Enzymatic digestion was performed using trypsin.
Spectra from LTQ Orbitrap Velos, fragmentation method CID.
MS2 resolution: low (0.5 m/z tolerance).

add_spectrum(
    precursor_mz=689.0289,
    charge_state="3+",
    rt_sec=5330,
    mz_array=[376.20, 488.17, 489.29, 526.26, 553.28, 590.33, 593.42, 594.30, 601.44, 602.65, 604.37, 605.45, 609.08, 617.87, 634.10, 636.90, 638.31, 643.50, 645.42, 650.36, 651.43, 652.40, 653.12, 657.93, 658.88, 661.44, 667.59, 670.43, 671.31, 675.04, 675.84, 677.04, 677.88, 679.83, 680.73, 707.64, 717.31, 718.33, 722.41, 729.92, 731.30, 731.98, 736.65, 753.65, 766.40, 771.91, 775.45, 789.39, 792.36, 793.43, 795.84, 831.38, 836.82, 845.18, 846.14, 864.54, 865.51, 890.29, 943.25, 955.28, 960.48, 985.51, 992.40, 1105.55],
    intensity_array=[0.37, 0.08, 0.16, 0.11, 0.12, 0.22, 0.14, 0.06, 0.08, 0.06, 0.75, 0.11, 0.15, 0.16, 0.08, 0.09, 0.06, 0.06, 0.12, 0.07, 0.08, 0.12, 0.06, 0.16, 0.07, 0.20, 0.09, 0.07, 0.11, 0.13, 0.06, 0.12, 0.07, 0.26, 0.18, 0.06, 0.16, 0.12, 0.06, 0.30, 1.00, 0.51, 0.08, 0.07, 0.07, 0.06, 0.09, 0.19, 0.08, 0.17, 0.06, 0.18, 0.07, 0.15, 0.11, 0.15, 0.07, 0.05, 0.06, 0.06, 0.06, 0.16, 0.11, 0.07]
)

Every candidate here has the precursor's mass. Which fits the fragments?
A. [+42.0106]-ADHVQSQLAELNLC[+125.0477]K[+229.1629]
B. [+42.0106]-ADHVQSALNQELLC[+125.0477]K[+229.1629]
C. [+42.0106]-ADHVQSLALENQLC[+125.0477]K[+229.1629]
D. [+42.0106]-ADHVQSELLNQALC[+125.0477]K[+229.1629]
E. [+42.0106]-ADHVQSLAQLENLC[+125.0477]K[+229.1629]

Option E, [+42.0106]-ADHVQSLAQLENLC[+125.0477]K[+229.1629]. b and y ions matched in the spectrum: 12 for A, 15 for B, 15 for C, 9 for D and 19 for E.

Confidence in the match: firm
Labelled peaks: 376.20 y(1); 604.37 y(2); 717.31 y(3); 831.38 y(4); 960.48 y(5); 601.44 y(7)²⁺; 636.90 y(8)²⁺; 593.42 b(5); 793.43 b(7); 864.54 b(8); 992.40 b(9); 1105.55 b(10); 553.28 b(10)²⁺; 617.87 b(11)²⁺; 675.04 b(12)²⁺; 731.30 b(13)²⁺; 775.45 b(7)-H2O; 609.08 b(11)-H2O²⁺; 722.41 b(13)-H2O²⁺; 594.30 b(5) isotope; 605.45 y(2) isotope; 865.51 b(8) isotope